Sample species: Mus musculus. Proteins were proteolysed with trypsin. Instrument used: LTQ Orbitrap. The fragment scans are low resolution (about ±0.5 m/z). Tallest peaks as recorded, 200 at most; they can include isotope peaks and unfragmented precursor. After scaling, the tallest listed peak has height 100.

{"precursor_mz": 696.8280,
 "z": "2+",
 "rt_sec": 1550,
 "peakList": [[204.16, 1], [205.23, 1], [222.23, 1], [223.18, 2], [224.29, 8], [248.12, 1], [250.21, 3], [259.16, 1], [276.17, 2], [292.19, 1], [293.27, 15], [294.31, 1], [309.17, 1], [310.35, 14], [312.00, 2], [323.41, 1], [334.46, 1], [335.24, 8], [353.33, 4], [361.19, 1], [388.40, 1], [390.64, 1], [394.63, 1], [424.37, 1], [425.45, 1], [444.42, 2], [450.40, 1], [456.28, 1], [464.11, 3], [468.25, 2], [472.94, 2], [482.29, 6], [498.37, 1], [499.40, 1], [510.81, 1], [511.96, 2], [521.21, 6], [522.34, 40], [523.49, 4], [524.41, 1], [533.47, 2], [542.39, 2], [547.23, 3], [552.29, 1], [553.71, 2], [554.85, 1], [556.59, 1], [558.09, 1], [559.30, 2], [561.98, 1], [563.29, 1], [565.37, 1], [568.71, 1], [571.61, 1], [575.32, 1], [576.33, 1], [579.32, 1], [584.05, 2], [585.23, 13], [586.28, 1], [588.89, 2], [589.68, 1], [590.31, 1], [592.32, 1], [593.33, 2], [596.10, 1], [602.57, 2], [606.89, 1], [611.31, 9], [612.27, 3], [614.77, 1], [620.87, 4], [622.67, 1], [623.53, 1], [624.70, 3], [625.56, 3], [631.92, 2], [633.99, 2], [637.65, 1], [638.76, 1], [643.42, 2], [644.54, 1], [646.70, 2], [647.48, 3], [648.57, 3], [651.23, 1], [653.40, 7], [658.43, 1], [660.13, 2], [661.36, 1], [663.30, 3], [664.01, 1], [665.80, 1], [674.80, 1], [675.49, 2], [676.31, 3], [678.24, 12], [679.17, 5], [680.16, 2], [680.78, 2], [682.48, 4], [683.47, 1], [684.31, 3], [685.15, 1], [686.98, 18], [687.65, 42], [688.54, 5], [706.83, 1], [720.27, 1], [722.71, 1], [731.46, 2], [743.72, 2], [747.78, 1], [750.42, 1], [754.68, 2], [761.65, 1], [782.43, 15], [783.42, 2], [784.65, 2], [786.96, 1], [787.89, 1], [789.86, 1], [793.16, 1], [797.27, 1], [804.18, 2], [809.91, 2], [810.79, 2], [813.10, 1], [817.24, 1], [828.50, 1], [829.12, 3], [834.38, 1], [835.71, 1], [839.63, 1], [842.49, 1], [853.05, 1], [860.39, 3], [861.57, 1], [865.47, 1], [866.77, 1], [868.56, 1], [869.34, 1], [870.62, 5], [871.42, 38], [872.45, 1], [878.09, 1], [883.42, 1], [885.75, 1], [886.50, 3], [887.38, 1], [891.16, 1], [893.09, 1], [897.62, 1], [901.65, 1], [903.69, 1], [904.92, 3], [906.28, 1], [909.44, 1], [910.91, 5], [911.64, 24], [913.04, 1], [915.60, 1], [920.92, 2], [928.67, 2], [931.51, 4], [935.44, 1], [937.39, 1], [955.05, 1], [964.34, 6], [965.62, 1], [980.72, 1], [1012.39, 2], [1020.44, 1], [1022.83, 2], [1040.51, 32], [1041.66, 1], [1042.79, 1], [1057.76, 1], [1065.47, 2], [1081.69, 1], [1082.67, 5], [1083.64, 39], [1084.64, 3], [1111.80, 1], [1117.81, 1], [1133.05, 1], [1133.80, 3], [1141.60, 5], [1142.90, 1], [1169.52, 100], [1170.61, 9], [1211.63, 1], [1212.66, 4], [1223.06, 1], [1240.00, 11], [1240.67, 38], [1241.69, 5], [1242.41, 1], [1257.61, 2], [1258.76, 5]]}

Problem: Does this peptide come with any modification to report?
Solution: Reportable modification: yes; a heavy SILAC label on R2 and a heavy SILAC label on K11.

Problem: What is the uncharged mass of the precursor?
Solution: (m/z − 1.00728) × 2 = 1391.641 Da.

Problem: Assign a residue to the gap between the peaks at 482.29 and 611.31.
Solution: Gap of 129.02 observed, consistent with residue mass 129.04 for glutamate (E).

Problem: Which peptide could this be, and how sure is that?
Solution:
- FR[Label:13C(6)]PDMEEEEAK[Label:13C(6)] [0.99]

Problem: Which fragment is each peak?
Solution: y2+ at 224.29 | y3+ at 353.33 | y4+ at 482.29 | y5+ at 611.31 | y7+ at 871.42 | y9+ at 1083.64 | b2+ at 310.35 | b4+ at 522.34 | b5+ at 653.40 | b6+ at 782.43 | b7+ at 911.64 | b8+ at 1040.51 | b9+ at 1169.52 | b9++ at 585.23 | b10+ at 1240.67 | y3-H2O+ at 335.24 | y9-H2O+ at 1065.47 | b2-NH3+ at 293.27 | a9+ at 1141.60 | parent-H2O++ at 687.65 | b4+ M+1 at 523.49 | y5+ M+1 at 612.27 | b6+ M+1 at 783.42 | y7+ M+1 at 872.45 | b8+ M+1 at 1041.66 | y9+ M+1 at 1084.64 | b9+ M+1 at 1170.61 | b10+ M+1 at 1241.69

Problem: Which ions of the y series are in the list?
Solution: y2, y3, y4, y5, y7 and y9.